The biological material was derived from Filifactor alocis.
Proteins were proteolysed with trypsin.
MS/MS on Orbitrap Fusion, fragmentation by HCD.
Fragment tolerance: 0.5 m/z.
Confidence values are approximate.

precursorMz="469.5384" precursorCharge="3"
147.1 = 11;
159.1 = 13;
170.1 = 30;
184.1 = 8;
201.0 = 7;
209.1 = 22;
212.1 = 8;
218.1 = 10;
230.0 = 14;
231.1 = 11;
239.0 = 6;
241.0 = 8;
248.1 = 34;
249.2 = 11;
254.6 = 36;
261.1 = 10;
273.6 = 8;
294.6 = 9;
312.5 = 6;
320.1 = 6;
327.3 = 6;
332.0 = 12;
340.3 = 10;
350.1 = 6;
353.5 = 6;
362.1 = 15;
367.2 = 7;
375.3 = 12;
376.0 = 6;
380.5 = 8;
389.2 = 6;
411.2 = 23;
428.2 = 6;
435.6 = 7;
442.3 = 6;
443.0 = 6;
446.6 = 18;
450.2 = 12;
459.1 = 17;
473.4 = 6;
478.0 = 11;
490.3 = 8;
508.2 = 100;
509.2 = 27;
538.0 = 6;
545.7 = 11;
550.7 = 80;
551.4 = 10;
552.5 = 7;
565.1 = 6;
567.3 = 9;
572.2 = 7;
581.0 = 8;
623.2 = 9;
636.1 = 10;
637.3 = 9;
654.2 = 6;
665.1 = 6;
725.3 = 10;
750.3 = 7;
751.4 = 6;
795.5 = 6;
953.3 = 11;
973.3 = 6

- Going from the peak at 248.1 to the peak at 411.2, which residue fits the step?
  The residue matching the gap of 163.1 is tyrosine (Y), residue mass 163.1.

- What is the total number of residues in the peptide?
  It contains 12 residues.

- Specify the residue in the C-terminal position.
  Lysine (K)

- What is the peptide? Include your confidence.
  NMAHTNDDPYTK
Match confidence: secure, 99%
Other candidates: n/a

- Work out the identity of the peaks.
  y4 508.2; y4 2+ 254.6; y2 248.1; y4 M+1 509.2; y3 411.2; y2-H2O 230.0; b3 2+ 159.1; b8 2+ 450.2; y8 953.3; y1 147.1; y9 2+ 545.7; a2 218.1; y5 623.2

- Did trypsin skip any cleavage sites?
  No missed sites.